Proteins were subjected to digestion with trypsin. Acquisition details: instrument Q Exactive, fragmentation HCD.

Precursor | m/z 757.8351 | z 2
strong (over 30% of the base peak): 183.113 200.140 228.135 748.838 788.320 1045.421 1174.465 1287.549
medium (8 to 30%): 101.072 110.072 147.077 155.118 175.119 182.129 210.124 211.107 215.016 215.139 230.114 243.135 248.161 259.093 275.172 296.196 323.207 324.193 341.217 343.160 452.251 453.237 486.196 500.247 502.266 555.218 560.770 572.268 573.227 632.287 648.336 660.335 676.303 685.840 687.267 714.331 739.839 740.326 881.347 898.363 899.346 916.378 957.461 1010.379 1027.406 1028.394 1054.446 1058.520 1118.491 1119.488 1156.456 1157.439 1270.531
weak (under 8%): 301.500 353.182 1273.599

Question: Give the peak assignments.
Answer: 101.07 (a1), 110.07 (immonium H), 147.08 (y1), 200.14 (a2), 210.12 (b2-H2O), 211.11 (b2-NH3), 215.14 (internal IE-CO), 228.14 (b2), 230.11 (internal QT), 243.14 (internal IE), 259.09 (internal EE), 323.21 (b3-H2O), 324.19 (b3-NH3), 341.22 (b3), 452.25 (b4-H2O), 453.24 (b4-NH3), 486.20 (y4), 555.22 (y5-H2O), 573.23 (y5), 632.29 (b11-H2O^2), 687.27 (y6), 748.84 (parent-H2O^2), 788.32 (y7), 898.36 (y8-H2O), 899.35 (y8-NH3), 916.38 (y8), 1027.41 (y9-H2O), 1028.39 (y9-NH3), 1045.42 (y9), 1156.46 (y10-H2O), 1157.44 (y10-NH3), 1174.47 (y10), 1270.53 (y11-NH3), 1287.55 (y11)

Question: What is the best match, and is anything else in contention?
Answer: QVIEEQTNSHDSQ (0.90)
Probable second peptide in the scan: SGPSQTSELQHDTK (2+, m/z 757.86): 248.16 (y2), 500.25 (y4), 957.46 (y8), 1058.52 (y9), 1273.60 (y11)